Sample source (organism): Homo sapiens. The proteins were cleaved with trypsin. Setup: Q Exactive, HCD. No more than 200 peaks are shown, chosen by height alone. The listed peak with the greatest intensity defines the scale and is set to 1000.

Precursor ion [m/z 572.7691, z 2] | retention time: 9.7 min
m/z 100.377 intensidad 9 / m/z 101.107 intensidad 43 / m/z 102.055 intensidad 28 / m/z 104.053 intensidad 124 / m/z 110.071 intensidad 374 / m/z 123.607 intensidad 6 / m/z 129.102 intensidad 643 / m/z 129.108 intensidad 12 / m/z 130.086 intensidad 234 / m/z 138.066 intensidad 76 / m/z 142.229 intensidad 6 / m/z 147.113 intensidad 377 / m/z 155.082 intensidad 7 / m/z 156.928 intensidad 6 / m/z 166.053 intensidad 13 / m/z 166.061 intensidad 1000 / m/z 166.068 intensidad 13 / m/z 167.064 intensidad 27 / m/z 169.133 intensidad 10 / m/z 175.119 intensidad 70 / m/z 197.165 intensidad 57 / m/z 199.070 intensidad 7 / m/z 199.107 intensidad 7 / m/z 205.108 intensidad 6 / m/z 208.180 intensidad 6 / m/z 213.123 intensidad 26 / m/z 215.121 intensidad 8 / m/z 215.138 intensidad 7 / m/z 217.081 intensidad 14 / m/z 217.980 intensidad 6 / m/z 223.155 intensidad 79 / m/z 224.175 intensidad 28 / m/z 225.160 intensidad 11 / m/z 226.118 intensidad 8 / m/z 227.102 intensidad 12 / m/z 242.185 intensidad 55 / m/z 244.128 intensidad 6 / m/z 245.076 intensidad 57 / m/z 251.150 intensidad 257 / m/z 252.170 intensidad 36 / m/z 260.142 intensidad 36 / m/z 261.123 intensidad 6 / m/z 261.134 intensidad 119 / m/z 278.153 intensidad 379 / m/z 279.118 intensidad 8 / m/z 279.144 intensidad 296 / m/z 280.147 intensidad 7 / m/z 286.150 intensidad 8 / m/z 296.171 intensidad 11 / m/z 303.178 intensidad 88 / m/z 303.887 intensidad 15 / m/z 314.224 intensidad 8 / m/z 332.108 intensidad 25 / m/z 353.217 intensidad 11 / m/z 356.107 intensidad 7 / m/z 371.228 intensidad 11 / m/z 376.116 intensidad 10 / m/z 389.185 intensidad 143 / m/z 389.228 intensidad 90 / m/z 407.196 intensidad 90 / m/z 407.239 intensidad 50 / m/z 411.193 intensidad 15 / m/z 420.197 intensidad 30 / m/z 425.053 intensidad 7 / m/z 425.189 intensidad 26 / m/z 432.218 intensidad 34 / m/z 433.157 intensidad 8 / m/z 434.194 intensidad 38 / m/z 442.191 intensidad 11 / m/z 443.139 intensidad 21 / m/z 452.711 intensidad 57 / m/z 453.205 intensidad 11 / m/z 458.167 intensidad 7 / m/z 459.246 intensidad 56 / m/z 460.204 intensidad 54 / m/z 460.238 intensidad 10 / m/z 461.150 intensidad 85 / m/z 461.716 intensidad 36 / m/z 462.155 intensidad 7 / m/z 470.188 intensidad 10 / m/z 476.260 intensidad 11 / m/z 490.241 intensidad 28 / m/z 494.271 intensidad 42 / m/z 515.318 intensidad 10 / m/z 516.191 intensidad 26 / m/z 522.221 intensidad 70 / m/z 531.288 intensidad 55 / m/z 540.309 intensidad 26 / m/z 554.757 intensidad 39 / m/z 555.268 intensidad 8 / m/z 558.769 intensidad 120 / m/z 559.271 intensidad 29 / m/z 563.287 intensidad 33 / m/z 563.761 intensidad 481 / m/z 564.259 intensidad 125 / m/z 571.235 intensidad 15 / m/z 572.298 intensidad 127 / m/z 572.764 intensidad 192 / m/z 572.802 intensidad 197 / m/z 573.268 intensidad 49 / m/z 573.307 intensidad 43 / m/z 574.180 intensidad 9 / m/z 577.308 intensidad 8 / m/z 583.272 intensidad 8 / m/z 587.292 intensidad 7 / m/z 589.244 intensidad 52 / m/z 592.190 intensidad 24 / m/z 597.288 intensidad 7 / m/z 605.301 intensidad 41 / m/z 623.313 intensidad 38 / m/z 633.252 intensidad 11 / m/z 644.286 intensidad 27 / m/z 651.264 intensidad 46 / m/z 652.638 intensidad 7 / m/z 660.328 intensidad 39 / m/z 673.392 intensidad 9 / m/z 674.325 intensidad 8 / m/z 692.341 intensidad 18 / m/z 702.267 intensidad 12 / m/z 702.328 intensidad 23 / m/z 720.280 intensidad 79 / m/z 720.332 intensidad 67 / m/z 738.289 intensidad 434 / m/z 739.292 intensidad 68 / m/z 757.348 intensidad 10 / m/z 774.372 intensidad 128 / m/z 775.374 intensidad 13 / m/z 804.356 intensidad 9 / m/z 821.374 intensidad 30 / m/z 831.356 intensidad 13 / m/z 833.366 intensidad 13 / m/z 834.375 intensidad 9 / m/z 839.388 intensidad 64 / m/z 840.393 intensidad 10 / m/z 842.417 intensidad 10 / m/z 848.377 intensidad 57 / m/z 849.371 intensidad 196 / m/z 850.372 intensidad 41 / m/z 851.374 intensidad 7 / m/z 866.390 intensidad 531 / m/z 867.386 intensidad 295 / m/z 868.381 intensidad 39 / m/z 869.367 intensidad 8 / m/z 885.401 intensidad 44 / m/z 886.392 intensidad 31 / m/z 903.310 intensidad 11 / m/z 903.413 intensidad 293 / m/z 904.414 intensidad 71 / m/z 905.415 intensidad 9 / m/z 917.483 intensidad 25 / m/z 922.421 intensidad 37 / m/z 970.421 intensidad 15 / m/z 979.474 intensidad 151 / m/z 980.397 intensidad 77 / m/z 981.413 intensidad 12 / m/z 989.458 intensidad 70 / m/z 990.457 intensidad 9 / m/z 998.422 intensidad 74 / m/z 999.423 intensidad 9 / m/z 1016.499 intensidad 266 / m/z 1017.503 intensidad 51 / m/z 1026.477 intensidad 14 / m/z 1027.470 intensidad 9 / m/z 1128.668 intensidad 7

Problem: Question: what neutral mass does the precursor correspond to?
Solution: 1143.524 Da, where the mass equals 2 times (m/z − 1.00728).

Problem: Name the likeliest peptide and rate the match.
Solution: [Formyl]-HLKSEDEMK
Chance of being right: 90%

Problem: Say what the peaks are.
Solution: [(147.113, "y1"), (278.153, "y2"), (407.196, "y3"), (522.221, "y4"), (651.264, "y5"), (738.289, "y6"), (866.390, "y7"), (979.474, "y8"), (490.241, "y8 2+"), (166.061, "b1"), (279.144, "b2"), (407.239, "b3"), (494.271, "b4"), (623.313, "b5"), (434.194, "b7 2+"), (998.422, "b8"), (129.102, "y1-H2O"), (130.086, "y1-NH3"), (260.142, "y2-H2O"), (261.123, "y2-NH3"), (389.185, "y3-H2O"), (633.252, "y5-H2O"), (720.280, "y6-H2O"), (848.377, "y7-H2O"), (261.134, "b2-H2O"), (389.228, "b3-H2O"), (476.260, "b4-H2O"), (605.301, "b5-H2O"), (720.332, "b6-H2O"), (849.371, "b7-H2O"), (425.189, "b7-H2O 2+"), (138.066, "a1"), (251.150, "a2"), (970.421, "a8"), (563.761, "prec-H2O 2+"), (572.764, "prec 2+"), (199.070, "internal SE-H2O"), (217.081, "internal SE"), (242.185, "internal LK"), (245.076, "internal ED"), (332.108, "internal SED"), (376.116, "internal DEM"), (460.204, "internal KSED"), (461.150, "internal SEDE"), (101.107, "imm K"), (102.055, "imm E"), (104.053, "imm M"), (110.071, "imm H"), (167.064, "b1 M+1"), (280.147, "b2 M+1"), (462.155, "internal SEDE M+1"), (564.259, "prec-H2O 2+ M+1"), (573.268, "prec 2+ M+1"), (739.292, "y6 M+1"), (850.372, "b7-H2O M+1"), (851.374, "b7-H2O M+2"), (867.386, "y7 M+1"), (999.423, "b8 M+1")]

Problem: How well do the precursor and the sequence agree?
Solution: The calculated m/z comes out at 572.7688, for an error of +0.5 ppm.

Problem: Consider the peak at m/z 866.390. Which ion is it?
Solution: You are looking at y7 at m/z 866.390, which corresponds to the last 7 residues (KSEDEMK), charge 1+.

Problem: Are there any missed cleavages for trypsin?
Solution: The chain stayed uncut after K3, which makes 1.